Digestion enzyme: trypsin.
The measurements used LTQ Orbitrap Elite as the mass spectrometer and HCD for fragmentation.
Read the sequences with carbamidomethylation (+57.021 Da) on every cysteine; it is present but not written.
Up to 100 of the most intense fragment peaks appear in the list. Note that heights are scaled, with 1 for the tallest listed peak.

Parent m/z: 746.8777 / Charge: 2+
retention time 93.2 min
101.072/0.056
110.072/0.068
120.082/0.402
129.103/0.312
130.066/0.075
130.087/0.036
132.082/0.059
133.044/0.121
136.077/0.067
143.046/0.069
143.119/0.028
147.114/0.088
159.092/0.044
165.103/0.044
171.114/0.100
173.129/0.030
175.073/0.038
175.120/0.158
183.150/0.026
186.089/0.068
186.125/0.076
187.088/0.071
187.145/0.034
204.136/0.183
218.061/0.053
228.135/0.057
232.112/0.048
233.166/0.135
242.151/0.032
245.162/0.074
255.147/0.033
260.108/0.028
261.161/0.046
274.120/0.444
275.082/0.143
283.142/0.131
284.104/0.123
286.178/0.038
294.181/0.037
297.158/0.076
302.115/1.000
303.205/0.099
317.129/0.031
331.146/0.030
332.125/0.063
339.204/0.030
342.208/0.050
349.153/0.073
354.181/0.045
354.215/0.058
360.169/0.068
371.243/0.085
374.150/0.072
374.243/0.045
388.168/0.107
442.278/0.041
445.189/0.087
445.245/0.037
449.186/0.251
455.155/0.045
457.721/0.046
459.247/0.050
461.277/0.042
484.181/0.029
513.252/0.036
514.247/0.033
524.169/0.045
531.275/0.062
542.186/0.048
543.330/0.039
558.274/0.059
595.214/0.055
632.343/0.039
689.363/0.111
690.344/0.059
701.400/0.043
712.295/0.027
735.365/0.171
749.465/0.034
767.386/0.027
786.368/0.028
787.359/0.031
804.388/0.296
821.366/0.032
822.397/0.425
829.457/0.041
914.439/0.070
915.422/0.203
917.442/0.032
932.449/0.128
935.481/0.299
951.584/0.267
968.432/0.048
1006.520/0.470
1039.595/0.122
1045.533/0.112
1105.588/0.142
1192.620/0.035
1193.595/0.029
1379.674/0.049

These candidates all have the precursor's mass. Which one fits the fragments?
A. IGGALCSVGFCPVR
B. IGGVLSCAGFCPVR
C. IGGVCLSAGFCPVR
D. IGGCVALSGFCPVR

D, i.e. IGGCVALSGFCPVR. Matches (b and y ions) = 8 for A, 8 for B, 9 for C and 14 for D.

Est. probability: 0.99
Assigned peaks: F immonium (120.082), C(cam) immonium (133.044), a2 (143.119), b2 (171.114), y1 (175.120), b3 (228.135), internal-GGC (275.082), internal-GCV (317.129), internal-CVA (331.146), y3-NH3 (354.215), y3 (371.243), internal-GGCV (374.150), b4 (388.168), y4-NH3 (514.247), y4 (531.275), b6 (558.274), y13^2+ (690.344), y6 (735.365), y7-H2O (804.388), y7 (822.397), y8 (935.481), y9 (1006.520), y10 (1105.588), y13 (1379.674)